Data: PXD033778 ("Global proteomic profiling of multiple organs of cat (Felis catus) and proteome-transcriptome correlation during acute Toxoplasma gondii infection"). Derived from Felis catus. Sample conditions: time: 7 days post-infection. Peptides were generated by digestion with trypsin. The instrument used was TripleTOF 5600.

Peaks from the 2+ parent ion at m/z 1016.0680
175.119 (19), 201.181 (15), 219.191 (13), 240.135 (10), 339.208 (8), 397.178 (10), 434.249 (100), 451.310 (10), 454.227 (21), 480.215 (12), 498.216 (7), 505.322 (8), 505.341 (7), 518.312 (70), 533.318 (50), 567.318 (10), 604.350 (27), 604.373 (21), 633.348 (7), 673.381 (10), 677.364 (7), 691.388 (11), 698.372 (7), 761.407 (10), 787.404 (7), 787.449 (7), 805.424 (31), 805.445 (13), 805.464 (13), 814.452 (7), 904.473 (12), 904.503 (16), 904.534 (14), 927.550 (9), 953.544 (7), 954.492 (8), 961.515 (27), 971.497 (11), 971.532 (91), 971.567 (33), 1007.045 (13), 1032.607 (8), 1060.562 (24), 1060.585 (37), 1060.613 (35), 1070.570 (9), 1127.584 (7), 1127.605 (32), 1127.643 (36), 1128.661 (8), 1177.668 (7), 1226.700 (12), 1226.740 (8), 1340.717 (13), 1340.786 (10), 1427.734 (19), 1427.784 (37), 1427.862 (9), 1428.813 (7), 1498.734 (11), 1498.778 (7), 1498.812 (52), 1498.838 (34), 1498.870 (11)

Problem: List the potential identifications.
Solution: (itraq8)-EVASNVGVPLQDLMVR
Estimated confidence: 0.99

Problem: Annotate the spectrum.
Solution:
ion	m/z
y1	175.119
b1	434.249
internal PLQD	454.227
a2	505.322
y4	518.312
b2	533.318
b3	604.350
y5	633.348
b4-H2O	673.381
b4	691.388
y6	761.407
b5	805.445
b6	904.503
y8-NH3	954.492
b7	961.515
y8	971.532
precursor-H2O^2+	1007.045
b8	1060.585
y10	1127.643
y11	1226.700
y12	1340.717
y13	1427.784
y14	1498.812

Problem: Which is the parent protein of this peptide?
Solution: Aspartyl aminopeptidase (DNPEP, A0ABI7XXC0), residues 411 to 426.

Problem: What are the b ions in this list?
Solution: b1, b2, b3, b4, b5, b6, b7 and b8.

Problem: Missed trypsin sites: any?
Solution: No.

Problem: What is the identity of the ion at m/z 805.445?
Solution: m/z 805.445 is due to b5, that is, the first 5 residues (EVASN), charge 1+.